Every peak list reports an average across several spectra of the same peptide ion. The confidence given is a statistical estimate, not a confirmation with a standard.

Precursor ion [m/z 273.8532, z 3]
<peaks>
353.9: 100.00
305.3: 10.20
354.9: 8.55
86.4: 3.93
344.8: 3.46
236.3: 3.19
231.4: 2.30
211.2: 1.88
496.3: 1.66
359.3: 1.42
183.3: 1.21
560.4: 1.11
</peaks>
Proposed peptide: LPIHIVK
Posterior probability: 0.99
Alternative assignments: -
Order taken from the database: I5-K7
Interpreted peaks: 211.2 b2, 231.4 b4^2+, 236.3 y6^3+, 305.3 y5^2+, 344.8 y6-18^2+, 353.9 y6^2+, 359.3 y3, 496.3 y4

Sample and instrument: The biological material was derived from Escherichia coli. Ion dissociation was performed by CID. Fragment m/z values are accurate only to about 0.5.